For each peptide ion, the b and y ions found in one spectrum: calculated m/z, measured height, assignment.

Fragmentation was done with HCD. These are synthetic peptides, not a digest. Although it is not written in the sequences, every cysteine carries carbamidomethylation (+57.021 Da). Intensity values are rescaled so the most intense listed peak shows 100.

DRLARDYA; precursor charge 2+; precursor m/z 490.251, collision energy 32
253.118	4	y2
272.135	5	b2
306.682	13	b5^2+
364.196	52	b6^2+
432.738	100	y7^2+
445.728	5	b7^2+
456.257	5	b4
524.246	3	y4
595.283	9	y5
708.367	23	y6

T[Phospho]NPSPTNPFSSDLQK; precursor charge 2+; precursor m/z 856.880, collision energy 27
147.113	7	y1
275.171	4	y2
388.255	9	y3
590.314	6	y5
617.309	28	y11^2+
660.825	5	y12^2+
677.346	10	y6
709.352	100	y13^2+
766.373	13	y14^2+
921.468	45	y8
1035.510	9	y9
1136.558	5	y10
1233.611	62	y11
1320.643	30	y12
1417.696	16	y13

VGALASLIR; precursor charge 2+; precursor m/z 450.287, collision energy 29
157.097	42	b2
175.119	8	y1
228.134	51	b3
288.203	4	y2
336.724	3	y6^2+
341.218	5	b4
401.287	6	y3
412.255	2	b5
488.319	45	y4
559.356	100	y5
672.440	38	y6
743.477	24	y7
800.499	62	y8

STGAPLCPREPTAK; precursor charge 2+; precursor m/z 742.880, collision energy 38
147.113	13	y1
189.087	13	b2
218.150	8	y2
246.108	40	b3
317.146	9	b4
414.198	3	b5
416.250	12	y4
479.742	5	y8^2+
527.282	5	b6
536.284	4	y9^2+
584.811	30	y10^2+
648.840	3	y12^2+
798.447	49	y7
940.467	6	b9
958.477	34	y8
1069.510	3	b10
1071.562	19	y9
1168.614	100	y10
1296.673	16	y12

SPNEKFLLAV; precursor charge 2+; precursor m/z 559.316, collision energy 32
118.086	62	y1
185.092	23	b2
189.123	100	y2
299.135	5	b3
302.207	6	y3
352.174	2	b6^2+
408.716	11	b7^2+
428.178	27	b4
465.258	8	b8^2+
500.777	6	b9^2+
515.800	18	y9^2+
556.273	18	b5
690.455	7	y6
703.341	38	b6
816.425	87	b7
819.497	6	y7
929.509	57	b8
933.540	11	y8
1000.546	21	b9

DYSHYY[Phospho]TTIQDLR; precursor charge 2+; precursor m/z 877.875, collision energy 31
175.119	17	y1
288.203	100	y2
503.188	11	b4
531.289	8	y4
666.252	11	b5
695.314	69	y10^2+
738.830	34	y11^2+
820.361	21	y12^2+
846.468	12	y7
909.281	7	b6
1089.498	50	y8
1252.561	65	y9
1467.546	8	b11

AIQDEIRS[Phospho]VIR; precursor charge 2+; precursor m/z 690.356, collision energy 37
175.119	100	y1
185.128	18	b2
288.203	15	y2
313.187	7	b3
387.271	13	y3
428.214	5	b4
557.257	6	b5
826.442	10	b7

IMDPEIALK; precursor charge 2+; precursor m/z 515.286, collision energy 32
147.113	5	y1
245.132	17	b2
260.197	5	y2
331.234	17	y3
335.710	8	y6^2+
360.159	10	b3
393.224	2	y7^2+
444.318	11	y4
573.361	3	y5
586.254	3	b5
670.413	100	y6
770.375	4	b7
785.440	78	y7
916.481	40	y8

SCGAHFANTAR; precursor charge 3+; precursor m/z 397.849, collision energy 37
175.119	47	y1
246.156	14	y2
248.070	5	b2
305.091	4	b3
347.204	16	y3
408.709	18	y7^2+
444.228	14	y8^2+
461.247	28	y4
513.187	5	b5
532.284	87	y5
679.352	100	y6
816.411	10	y7
887.448	2	y8
944.470	2	y9

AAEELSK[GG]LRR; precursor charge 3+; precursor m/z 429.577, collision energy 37
143.081	44	b2
175.119	55	y1
272.124	3	b3
331.220	3	y2
343.725	4	y4^2+
387.241	27	y5^2+
443.783	69	y6^2+
508.304	85	y7^2+
572.825	100	y8^2+
608.344	50	y9^2+
773.474	8	y5
886.558	4	y6

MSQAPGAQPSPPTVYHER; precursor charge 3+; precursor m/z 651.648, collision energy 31
175.119	11	y1
219.080	8	b2
302.646	2	y4^2+
304.162	3	y2
347.138	22	b3
402.704	2	y6^2+
418.175	23	b4
441.220	8	y3
451.230	19	y7^2+
499.756	100	y8^2+
543.272	4	y9^2+
572.250	8	b6
591.799	10	y10^2+
604.284	14	y4
643.287	8	b7
703.352	6	y5
719.857	2	y13^2+
768.384	55	y14^2+
771.345	12	b8
803.902	13	y15^2+
804.400	16	y6
901.453	38	y7
911.448	3	y17^2+
955.430	1	b10
998.505	74	y8
1052.483	1	b11
1085.537	14	y9
1182.590	96	y10
1310.649	2	y11
1535.760	2	y14

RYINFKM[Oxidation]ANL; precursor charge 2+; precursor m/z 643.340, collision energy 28
132.102	2	y1
246.145	16	y2
317.182	8	y3
320.172	6	b2
411.735	2	b6^2+
433.256	29	b3
464.217	11	y4
485.252	12	b7^2+
520.771	55	b8^2+
547.299	33	b4
577.792	45	b9^2+
592.312	8	y5
694.367	57	b5
739.381	3	y6
822.462	100	b6
853.424	4	y7
969.497	17	b7
1040.535	9	b8